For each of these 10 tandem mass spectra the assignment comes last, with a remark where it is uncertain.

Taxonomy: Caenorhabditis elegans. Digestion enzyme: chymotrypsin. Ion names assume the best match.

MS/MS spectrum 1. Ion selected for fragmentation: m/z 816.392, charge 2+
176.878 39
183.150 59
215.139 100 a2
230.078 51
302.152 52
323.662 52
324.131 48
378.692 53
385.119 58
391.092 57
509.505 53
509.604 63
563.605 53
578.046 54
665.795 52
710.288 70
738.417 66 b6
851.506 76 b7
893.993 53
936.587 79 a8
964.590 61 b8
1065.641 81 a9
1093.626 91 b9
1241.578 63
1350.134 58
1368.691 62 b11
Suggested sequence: ELPLREIIEC[Carbamidomethyl]DNM (prob. 90%)

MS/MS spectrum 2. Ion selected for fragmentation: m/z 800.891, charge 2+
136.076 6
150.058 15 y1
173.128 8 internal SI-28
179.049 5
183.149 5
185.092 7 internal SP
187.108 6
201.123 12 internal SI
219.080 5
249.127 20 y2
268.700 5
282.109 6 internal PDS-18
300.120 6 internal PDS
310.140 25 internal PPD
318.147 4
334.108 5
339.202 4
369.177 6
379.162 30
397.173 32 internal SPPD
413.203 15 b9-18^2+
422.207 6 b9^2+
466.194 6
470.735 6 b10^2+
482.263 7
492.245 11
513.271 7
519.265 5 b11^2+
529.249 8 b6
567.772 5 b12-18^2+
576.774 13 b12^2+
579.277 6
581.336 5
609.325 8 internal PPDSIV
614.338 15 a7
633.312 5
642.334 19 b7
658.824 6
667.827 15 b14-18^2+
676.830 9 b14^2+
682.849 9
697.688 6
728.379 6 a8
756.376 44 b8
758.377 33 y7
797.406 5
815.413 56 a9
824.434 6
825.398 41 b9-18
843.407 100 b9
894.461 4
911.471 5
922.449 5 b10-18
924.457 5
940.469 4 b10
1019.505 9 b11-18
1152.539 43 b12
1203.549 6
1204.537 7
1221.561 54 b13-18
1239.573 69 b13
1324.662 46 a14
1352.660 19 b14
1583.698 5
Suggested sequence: GRNSGGINSPPDSIVM (prob. 99%)

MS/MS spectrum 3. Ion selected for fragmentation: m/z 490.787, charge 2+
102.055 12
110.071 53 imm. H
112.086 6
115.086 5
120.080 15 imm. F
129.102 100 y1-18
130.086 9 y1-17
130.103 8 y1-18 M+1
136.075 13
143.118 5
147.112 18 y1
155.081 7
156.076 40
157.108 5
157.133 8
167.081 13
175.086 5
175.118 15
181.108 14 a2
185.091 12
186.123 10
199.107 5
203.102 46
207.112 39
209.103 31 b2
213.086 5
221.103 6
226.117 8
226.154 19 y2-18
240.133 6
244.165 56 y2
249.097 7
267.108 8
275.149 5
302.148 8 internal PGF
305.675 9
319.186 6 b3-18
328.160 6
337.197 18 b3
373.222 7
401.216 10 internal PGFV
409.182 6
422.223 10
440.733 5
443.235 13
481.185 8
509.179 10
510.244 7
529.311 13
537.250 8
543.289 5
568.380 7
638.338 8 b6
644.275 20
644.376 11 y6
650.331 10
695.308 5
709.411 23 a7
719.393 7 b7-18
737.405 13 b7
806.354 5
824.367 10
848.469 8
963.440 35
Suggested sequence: HAKPGFVPK (prob. 99%)

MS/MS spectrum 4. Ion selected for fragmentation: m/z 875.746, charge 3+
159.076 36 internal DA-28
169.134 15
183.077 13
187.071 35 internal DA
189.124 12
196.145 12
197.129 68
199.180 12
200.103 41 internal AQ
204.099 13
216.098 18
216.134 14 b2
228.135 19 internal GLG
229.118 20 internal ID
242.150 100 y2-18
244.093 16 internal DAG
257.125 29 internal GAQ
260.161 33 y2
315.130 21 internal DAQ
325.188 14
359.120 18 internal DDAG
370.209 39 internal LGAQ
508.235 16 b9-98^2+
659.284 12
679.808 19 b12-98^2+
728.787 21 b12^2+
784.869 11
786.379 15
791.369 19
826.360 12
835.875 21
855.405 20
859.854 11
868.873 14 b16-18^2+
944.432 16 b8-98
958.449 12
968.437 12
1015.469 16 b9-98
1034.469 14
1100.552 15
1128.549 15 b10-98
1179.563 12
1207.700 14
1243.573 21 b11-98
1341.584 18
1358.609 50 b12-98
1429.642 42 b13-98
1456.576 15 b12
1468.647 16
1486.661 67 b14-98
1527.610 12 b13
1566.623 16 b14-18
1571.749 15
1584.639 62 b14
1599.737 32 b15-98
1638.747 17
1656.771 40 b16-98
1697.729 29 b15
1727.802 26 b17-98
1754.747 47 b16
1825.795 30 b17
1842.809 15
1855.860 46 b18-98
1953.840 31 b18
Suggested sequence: SKIDRC[Carbamidomethyl]DS[Phospho]ALDDAGLGAQLIDAQI (prob. 35%)

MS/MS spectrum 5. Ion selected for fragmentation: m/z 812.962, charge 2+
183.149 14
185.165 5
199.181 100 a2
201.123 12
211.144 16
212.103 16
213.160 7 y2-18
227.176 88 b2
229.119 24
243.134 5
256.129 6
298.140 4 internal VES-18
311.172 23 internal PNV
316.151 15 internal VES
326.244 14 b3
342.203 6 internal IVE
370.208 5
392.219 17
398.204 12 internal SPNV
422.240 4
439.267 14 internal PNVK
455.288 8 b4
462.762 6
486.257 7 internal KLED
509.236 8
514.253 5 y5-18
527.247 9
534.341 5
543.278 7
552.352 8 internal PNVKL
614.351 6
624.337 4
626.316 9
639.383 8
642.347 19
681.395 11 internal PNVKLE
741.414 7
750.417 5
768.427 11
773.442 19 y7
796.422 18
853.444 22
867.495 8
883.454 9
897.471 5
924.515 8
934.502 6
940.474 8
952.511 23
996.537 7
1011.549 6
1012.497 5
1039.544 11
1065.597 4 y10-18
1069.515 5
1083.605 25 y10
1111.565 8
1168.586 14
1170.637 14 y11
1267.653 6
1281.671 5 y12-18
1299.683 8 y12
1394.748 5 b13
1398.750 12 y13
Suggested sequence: LIVESPNVKLEDGVL (prob. 99%)

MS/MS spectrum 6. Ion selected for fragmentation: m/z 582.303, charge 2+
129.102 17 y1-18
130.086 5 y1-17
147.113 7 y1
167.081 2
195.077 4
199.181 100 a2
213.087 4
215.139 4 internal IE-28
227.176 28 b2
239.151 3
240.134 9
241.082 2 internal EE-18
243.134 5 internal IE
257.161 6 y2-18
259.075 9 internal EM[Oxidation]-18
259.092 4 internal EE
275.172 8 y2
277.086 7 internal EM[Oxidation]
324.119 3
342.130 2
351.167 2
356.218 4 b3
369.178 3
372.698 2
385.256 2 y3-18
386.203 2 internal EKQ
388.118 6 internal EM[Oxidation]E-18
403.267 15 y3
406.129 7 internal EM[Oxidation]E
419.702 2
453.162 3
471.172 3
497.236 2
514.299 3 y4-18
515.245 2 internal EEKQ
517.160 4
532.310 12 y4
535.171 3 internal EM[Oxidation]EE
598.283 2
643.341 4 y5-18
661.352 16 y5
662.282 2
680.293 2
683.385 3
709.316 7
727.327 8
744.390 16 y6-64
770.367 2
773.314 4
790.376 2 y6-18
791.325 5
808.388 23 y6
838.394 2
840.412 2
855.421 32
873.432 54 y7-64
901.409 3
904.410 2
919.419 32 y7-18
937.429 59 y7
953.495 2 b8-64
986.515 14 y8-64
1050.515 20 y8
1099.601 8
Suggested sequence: LIEM[Oxidation]EEKQK (prob. 99%)

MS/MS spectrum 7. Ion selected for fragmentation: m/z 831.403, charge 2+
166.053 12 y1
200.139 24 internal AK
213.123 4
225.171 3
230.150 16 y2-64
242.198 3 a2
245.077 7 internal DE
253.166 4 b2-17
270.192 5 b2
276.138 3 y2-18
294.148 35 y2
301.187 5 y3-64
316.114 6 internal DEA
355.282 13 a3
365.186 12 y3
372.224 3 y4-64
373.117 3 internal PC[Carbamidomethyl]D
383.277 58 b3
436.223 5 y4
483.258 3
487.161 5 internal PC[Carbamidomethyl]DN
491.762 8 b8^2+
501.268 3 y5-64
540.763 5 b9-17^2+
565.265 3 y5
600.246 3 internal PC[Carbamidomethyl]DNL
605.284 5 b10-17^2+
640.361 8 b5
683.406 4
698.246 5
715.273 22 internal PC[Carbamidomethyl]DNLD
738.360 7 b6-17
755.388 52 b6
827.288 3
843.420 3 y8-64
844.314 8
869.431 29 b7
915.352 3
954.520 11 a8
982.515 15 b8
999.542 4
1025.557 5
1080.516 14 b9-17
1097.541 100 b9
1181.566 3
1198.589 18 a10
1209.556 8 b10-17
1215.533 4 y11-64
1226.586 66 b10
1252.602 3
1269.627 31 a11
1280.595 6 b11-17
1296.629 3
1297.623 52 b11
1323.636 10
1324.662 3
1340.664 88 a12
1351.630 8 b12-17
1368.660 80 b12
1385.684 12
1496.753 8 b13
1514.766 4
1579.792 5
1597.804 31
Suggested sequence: RILPC[Carbamidomethyl]DNLDEAAKM[Oxidation] (prob. 99%)

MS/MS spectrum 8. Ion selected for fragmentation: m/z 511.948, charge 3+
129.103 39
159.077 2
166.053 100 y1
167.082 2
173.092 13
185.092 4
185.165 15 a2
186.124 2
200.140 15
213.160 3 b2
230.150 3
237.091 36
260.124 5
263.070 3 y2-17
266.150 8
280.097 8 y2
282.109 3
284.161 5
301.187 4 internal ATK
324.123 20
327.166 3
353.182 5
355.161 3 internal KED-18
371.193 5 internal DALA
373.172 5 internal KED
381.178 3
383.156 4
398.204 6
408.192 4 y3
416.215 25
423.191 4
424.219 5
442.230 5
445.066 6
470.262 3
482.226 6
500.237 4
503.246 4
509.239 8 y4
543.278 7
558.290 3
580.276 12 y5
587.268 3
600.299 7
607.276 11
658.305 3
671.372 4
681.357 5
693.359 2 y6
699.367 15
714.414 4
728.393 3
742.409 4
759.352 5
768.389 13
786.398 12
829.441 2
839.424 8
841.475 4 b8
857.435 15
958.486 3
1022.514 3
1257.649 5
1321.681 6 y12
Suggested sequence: IVKGKEDALATKNM[Oxidation] (prob. 99%)

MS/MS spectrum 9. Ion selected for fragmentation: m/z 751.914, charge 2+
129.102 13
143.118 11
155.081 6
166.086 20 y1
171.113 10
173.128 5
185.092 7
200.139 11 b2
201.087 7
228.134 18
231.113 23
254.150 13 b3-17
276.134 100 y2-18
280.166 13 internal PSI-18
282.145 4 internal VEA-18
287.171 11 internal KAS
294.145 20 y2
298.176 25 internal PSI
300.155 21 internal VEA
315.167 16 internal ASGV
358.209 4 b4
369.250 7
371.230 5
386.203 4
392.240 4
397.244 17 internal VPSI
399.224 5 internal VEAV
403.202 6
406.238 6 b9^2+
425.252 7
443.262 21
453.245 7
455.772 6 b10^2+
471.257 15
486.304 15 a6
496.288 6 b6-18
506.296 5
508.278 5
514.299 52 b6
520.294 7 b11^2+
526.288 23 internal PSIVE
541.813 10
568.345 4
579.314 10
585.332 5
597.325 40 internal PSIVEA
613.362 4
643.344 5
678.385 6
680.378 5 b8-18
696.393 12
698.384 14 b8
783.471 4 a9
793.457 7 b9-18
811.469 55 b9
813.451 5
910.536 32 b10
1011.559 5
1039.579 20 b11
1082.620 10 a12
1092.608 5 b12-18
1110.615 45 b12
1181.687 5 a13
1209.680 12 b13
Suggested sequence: AKASGVPSIVEAVQF (prob. 99%)

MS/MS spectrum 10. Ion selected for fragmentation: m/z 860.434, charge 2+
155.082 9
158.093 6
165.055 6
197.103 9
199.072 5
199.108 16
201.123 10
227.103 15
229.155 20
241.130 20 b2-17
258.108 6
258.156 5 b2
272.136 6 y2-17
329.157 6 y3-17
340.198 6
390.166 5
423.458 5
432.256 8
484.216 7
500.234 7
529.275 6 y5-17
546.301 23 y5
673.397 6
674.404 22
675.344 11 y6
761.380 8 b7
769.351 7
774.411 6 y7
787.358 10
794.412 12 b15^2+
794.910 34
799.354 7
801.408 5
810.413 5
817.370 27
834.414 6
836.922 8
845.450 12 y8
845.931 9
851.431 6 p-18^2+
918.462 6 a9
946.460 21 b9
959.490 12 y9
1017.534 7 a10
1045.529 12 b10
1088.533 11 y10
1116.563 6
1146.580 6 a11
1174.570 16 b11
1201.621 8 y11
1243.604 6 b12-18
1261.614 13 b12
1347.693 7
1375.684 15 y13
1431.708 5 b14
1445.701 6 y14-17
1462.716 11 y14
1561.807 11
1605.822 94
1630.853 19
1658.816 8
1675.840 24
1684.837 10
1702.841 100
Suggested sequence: TRSSSIENAVESIGRN (prob. 99%)